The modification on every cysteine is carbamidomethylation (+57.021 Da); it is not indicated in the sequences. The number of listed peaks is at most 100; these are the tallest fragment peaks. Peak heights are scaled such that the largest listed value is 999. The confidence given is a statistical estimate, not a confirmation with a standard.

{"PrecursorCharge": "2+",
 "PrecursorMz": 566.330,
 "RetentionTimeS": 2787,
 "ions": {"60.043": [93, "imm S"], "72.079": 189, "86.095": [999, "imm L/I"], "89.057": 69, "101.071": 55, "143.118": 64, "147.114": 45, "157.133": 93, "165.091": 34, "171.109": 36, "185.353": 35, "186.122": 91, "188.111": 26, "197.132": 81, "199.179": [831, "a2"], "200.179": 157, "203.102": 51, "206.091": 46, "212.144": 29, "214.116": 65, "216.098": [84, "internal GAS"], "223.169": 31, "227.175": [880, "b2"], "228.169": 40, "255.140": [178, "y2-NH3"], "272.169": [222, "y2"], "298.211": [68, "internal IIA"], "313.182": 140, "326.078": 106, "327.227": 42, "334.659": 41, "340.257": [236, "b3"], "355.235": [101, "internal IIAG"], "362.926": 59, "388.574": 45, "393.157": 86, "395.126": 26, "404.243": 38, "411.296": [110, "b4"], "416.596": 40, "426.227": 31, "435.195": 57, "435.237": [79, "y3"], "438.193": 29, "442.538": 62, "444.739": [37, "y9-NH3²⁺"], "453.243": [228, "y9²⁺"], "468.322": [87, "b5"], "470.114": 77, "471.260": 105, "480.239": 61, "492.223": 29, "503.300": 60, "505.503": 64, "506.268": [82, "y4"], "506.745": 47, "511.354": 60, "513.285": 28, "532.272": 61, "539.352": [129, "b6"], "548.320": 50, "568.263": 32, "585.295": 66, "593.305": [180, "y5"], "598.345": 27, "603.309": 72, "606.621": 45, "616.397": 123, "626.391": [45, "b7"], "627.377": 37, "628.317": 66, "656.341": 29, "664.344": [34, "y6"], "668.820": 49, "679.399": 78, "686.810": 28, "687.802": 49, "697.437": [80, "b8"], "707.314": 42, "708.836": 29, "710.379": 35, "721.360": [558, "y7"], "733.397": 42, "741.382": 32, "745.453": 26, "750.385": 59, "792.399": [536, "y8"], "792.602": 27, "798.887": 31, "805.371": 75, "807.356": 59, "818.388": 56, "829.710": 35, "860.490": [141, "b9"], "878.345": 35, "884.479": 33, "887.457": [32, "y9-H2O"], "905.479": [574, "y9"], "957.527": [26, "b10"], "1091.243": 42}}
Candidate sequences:
1. LIIAGASAYPR, probability 99%
Formula: C52H86N14O14; Theoretical neutral mass: 1130.6448 Da; Matched intensity: 62%; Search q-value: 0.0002; Measured neutral mass: 1130.645 Da; Order taken from the database: none

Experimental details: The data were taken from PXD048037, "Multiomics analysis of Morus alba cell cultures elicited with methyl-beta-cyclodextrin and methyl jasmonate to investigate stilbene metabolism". Biological source: Morus alba. Sample details: material: suspension culture cells; extract: total protein, phenol extraction, tryptic digest; time: 24 h. The protease here was trypsin. Acquisition details: instrument 6550 iFunnel Q-TOF LC/MS, fragmentation CID.